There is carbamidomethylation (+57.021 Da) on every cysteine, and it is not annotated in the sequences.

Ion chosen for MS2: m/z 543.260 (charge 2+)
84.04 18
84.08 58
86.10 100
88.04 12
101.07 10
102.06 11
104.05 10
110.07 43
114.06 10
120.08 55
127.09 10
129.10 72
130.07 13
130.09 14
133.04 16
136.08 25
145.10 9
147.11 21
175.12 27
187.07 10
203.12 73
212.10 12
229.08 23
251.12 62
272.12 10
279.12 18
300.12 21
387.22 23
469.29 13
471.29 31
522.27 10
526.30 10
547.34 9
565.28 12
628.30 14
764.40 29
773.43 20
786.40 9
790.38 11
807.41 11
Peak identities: y1 +K at 147.11, y4 +PNL at 471.29, y7 +AED at 786.40, b1 +(+42.01)-A at 114.06, b2 +D at 229.08, b3 +A at 300.12, y1-H2O at 129.10, y1-NH3 at 130.09, a3 at 272.12, immonium E-H2O at 84.04, immonium K-NH3 at 84.08, immonium L/I at 86.10, immonium D at 88.04, immonium E at 102.06
Best match: (+42.01)-ADAAEDPNLK
Assignment confidence: 99%
Chemical formula: C45H72N12O19
Share of listed intensity explained: 42%
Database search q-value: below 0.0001
Source protein: Death-associated protein 1 (DPMN_184029, A0A9D4I457)
Organism: Dreissena polymorpha
Residues the ladder does not order: A4-D6, P7-L9

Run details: The sample was sourced from Dreissena polymorpha. Proteins were cut into peptides with trypsin. The instrument was Q Exactive.